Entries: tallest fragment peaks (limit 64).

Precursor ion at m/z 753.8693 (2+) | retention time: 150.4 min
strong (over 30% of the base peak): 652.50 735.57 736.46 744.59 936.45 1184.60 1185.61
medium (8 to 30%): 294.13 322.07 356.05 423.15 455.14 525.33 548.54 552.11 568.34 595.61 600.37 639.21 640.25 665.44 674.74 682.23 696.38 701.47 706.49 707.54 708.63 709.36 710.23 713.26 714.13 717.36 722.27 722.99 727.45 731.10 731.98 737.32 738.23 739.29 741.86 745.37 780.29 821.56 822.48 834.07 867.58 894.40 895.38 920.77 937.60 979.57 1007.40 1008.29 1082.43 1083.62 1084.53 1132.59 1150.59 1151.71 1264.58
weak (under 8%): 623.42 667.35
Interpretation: LEGSLLNDIEEM(ox)K
Chance of being right: 99%
Calculated monoisotopic mass: 1505.7283 Da; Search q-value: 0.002
Fragment ions: 294.13 -> y2, 423.15 -> y3, 552.11 -> y4, 709.36 -> b7-H2O, 727.45 -> b7, 744.59 -> precursor-H2O++, 780.29 -> y6, 894.40 -> y7, 895.38 -> y7 M+1, 1007.40 -> y8, 1008.29 -> y8 M+1, 1264.58 -> y11

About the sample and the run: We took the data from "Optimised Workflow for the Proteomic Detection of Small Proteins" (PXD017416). Recorded for this sample: organism: Bacillus subtilis; strain: 168 trp+; material: cells; extract: Arg-C digest; method: LTQ Orbitrap Elite, CID. Precursor fragmentation: CID. Fragments were measured at unit resolution, so match them within 0.5 m/z.